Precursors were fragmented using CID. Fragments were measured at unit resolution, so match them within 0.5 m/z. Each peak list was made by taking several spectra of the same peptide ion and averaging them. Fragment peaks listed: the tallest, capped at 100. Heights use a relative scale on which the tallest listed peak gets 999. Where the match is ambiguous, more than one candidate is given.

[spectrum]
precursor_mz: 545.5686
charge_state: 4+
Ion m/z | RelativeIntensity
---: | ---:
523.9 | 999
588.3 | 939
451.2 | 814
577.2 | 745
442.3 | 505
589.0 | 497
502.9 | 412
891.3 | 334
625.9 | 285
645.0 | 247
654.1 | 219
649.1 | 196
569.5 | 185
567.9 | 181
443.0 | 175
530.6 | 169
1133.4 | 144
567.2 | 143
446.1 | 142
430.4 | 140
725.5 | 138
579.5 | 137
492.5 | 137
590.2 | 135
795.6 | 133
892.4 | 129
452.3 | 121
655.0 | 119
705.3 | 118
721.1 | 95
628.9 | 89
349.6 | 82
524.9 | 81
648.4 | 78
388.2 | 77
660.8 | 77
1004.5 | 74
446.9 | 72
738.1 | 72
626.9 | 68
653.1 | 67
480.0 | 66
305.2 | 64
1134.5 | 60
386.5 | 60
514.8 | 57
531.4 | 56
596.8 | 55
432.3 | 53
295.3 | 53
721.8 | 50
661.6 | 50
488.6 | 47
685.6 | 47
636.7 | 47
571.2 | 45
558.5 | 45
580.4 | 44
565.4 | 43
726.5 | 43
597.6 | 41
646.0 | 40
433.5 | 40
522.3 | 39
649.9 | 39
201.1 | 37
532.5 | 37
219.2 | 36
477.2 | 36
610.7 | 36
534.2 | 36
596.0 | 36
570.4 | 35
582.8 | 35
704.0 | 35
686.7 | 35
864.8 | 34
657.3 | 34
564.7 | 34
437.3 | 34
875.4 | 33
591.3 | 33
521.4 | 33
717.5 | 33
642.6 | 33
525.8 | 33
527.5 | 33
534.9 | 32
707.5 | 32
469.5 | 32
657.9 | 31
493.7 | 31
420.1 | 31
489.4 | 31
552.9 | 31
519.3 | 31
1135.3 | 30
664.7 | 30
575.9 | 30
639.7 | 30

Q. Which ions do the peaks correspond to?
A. 420.1 = b1, 430.4 = y5^3+, 442.3 = y2^2+, 446.1 = b5^2+, 451.2 = y1, 452.3 = y1 iso1, 477.2 = b2, 492.5 = y6^3+, 502.9 = b6^2+, 523.9 = y3^2+, 530.6 = y7^3+, 567.2 = b7^2+, 588.3 = y4^2+, 645.0 = y5^2+, 649.1 = b8^2+, 705.3 = b4, 795.6 = y7^2+, 891.3 = b5, 892.4 = b5 iso1, 1004.5 = b6, 1133.4 = b7, 1134.5 = b7 iso1

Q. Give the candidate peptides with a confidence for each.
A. (itraq8)-DGIDWLEYK(itraq8)K(itraq8)
Confidence: 0.99

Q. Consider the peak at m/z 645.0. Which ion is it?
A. m/z 645.0, ion y5^2+, the last 5 residues (LEYKK), charge 2+.

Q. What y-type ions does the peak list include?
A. y1, y2, y3, y4, y5, y6 and y7.

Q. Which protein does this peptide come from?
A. Ferredoxin--NADP reductase, leaf isozyme 1, chloroplastic (LFNR1, Q9FKW6), residues 338 to 347.

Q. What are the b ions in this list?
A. b1, b2, b4, b5, b6, b7 and b8.